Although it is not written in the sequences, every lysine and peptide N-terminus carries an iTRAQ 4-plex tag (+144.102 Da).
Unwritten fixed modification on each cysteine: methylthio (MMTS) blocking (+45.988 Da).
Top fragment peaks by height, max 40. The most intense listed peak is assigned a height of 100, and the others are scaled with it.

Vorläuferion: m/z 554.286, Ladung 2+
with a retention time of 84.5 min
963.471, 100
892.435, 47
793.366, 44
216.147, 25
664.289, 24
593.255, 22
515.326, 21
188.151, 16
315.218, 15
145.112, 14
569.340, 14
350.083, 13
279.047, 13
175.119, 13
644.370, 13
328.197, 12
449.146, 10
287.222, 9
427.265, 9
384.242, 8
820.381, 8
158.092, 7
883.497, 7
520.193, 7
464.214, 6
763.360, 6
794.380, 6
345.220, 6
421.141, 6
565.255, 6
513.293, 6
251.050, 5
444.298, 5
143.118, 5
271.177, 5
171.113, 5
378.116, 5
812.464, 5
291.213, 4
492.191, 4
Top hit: AVCEAVGLR
Match probability: 0.99
Formula: C43[13C]3H82N13[15N]O13S2 | Calculated mass: 1106.5698 Da | Protein match: Small ribosomal subunit protein uS5 (rpsE, B5ELZ6) | Residues: 117-125 | Organism: Acidithiobacillus ferrooxidans
Labelled peaks:
int(AV-CO) 143.118
y1-NH3+ 158.092
int(AV) 171.113
y1+ 175.119
a1+ 188.151
b1+ 216.147
int(CE-CO) 251.050
y2-NH3+ 271.177
int(CE) 279.047
a2+ 287.222
b2+ 315.218
y3-NH3+ 328.197
y3+ 345.220
int(CEA) 350.083
int(VCE) 378.116
y4-NH3+ 427.265
y4+ 444.298
b3+ 464.214
y5+ 515.326
b4+ 593.255
y6+ 644.370
b5+ 664.289
b6+ 763.360
y7+ 793.366
b7+ 820.381
y8+ 892.435

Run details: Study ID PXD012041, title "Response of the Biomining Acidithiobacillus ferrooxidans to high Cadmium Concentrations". Derived from Acidithiobacillus ferrooxidans ATCC 53993. The sample: strain: ATCC 53993; material: cells; itraq mix: control (114), adapted to 100 mM CdSO4 (115), 60 min shock in 75 mM CdSO4 (116). Digestion was done with trypsin. MS used: TripleTOF 5600.